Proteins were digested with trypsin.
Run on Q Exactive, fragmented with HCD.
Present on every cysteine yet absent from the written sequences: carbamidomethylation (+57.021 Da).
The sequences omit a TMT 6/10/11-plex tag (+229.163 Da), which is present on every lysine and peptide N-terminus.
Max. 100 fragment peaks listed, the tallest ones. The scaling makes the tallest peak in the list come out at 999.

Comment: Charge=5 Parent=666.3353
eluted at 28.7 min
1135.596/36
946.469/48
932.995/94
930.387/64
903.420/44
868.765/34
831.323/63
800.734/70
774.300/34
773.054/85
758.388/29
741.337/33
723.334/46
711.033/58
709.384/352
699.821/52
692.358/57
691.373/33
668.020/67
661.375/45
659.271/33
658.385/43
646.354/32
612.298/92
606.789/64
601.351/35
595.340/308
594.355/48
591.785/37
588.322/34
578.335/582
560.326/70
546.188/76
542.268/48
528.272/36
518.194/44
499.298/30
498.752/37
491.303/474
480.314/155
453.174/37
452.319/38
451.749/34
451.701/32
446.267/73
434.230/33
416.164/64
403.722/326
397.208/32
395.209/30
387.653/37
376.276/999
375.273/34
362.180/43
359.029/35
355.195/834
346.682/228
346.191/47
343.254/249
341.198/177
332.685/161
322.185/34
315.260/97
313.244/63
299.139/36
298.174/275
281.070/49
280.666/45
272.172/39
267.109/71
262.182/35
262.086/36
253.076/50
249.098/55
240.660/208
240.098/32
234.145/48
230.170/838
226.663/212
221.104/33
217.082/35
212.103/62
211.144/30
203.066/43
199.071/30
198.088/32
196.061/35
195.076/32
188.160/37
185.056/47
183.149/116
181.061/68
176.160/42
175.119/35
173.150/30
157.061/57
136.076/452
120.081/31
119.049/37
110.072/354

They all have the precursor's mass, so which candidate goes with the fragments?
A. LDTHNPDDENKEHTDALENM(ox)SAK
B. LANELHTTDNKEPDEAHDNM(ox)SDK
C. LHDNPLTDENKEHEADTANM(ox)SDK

LHDNPLTDENKEHEADTANM(ox)SDK (C). The number of matched b and y ions is 3 for A, 5 for B and 16 for C.

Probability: 99%
Assigned peaks: Imm-H (110.072); int PL-CO (183.149); int SD-H2O (185.056); int TD-H2O (199.071); int SD (203.066); int PL (211.144); int NP (212.103); int TD (217.082); whole tag (230.170); b2++ (240.660); int EH-H2O (249.098); int NM(ox) (262.086); int EH (267.109); y3-H2O++ (280.666); b3++ (298.174); a1 (315.260); b1 (343.254); b4-H2O++ (346.191); b4-NH3++ (346.682); b4++ (355.195); y1 (376.276); b5-NH3++ (395.209); b5++ (403.722); b6-NH3++ (451.749); a2 (452.319); int HEAD (453.174); b2 (480.314); y2 (491.303); y3-H2O (560.326); y3 (578.335); b3 (595.340); int ENK (601.351); y4-CH4SO (661.375); b13+++ (668.020); b4-H2O (691.373); b4-NH3 (692.358); b4 (709.384); b14+++ (711.033); y11-H2O++ (723.334); b16+++ (773.054); b12++ (932.995); b8 (1135.596)